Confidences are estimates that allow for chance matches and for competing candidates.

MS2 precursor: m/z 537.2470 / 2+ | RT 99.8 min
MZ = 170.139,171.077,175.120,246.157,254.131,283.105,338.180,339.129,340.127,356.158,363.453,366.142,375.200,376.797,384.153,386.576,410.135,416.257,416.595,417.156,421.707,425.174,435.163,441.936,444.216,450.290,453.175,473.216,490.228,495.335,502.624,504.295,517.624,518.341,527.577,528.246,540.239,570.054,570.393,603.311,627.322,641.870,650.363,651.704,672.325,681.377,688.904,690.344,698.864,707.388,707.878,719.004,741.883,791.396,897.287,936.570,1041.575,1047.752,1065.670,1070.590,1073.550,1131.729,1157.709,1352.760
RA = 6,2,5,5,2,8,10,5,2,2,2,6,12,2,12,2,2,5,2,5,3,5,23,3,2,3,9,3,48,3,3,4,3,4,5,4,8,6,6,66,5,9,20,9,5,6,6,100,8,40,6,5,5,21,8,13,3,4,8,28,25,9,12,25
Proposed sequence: [Gln->pyro-Glu]-QGNTSLDEAR - almost certain
PTMs: cyclisation to pyroglutamate on the N-terminus; Formula: C42H68N14O19; Theoretical neutral mass: 1072.4785 Da; Explained intensity: 44%; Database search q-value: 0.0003; Species: Physcomitrium patens; Order taken from the database: Q1-N3
Peak annotations: y1 = 175.120; y2 = 246.157; b3 = 283.105; a4 = 356.158; b4-H2O = 366.142; y3 = 375.200; b4 = 384.153; y8-H2O^2+ = 444.216; b5-H2O = 453.175; y9-NH3^2+ = 473.216; y4 = 490.228; precursor-H2O^2+ = 528.246; y5 = 603.311; y6 = 690.344; y7 = 791.396

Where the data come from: The biological source of the sample is Physcomitrium patens. Enzyme used for proteolysis: trypsin. The mass spectrometer used for acquisition was LTQ Orbitrap Velos.